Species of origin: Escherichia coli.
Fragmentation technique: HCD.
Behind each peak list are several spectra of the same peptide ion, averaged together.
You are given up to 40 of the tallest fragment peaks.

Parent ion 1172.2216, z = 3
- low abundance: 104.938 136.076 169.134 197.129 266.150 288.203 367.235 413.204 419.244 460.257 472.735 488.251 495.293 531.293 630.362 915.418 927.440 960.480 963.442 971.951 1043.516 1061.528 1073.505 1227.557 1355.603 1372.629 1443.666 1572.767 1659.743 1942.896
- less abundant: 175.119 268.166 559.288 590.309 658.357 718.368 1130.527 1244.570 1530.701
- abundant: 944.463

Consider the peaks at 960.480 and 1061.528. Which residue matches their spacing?
The peaks are 101.048 apart, matching threonine (T) with residue mass 101.048.

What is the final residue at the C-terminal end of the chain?
Arginine (R)

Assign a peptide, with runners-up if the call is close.
AGYPVAVSSGATPAASNAPSVESAQNGEPEQGNMLR
Confidence in the match: 99%

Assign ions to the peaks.
175.119 y1 +R; 288.203 y2 +L; 419.244 y3 +M; 590.309 y5 +GN; 718.368 y6 +Q; 944.463 y8 +PE; 472.735 y8++; 1073.505 y9 +E; 1130.527 y10 +G; 1244.570 y11 +N; 1372.629 y12 +Q; 1443.666 y13 +A; 1530.701 y14 +S; 1659.743 y15 +E; 1942.896 y18 +PSV; 971.951 y18++; 488.251 b5; 559.288 b6 +A; 658.357 b7 +V; 960.480 b11; 1061.528 b12 +T; 1572.767 b18; 927.440 y8-NH3; 1355.603 y12-NH3; 963.442 y18-NH3++; 1043.516 b12-H2O; 460.257 a5; 531.293 a6; 630.362 a7; 169.134 PV-CO internal; 197.129 PV internal; 268.166 PVA internal; 367.235 PVAV internal; 413.204 PSVE internal; 136.076 imm. Y

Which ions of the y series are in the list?
y1, y2, y3, y5, y6, y8, y9, y10, y11, y12, y13, y14, y15 and y18.

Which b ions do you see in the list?
b5, b6, b7, b11, b12 and b18.

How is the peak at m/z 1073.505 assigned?
It is y9 at m/z 1073.505: the last 9 residues (EPEQGNMLR), charge 1+.